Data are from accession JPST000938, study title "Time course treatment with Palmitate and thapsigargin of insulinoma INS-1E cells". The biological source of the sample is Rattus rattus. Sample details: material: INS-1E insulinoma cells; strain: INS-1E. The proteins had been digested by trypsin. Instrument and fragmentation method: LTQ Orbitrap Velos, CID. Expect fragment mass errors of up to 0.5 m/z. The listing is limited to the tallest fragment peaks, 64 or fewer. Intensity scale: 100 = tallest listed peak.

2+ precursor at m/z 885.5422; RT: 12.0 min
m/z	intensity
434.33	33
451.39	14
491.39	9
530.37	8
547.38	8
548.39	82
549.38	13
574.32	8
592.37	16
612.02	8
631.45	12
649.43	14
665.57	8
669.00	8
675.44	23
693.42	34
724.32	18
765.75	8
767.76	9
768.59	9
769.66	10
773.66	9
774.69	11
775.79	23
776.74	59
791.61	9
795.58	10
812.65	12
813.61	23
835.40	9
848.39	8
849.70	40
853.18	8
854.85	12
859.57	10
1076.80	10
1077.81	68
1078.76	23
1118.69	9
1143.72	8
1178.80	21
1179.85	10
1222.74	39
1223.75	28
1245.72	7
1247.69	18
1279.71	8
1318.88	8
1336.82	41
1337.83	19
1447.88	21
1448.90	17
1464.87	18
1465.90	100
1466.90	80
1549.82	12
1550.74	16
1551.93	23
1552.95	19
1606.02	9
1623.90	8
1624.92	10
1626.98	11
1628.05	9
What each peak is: 451.39 [y1]; 548.39 [y2]; 1077.81 [y4]; 1178.80 [y5]; 1279.71 [y6]; 1336.82 [y7]; 669.00 [y7++]; 434.33 [b1]; 491.39 [b2]; 592.37 [b3]; 693.42 [b4]; 1222.74 [b6]; 612.02 [b6++]; 530.37 [y2-H2O]; 1318.88 [y7-H2O]; 574.32 [b3-H2O]; 675.44 [b4-H2O]; 549.38 [y2 M+1]; 1078.76 [y4 M+1]; 1179.85 [y5 M+1]; 1223.75 [b6 M+1]; 1337.83 [y7 M+1]
Candidate: [iTRAQ8plex]-EGTTPK[iTRAQ8plex]PK[iTRAQ8plex], very high, 99%
Modifications: an iTRAQ 8-plex tag on the N-terminus, an iTRAQ 8-plex tag on K6 and an iTRAQ 8-plex tag on K8
Elemental formula: C58[13C]21H136N19[15N]3O22
Error: -6.6 ppm
Cleavages seen: 6 of 7
Precursor neutral mass: 1769.070 Da
Residues whose order the peaks leave open: P5-K6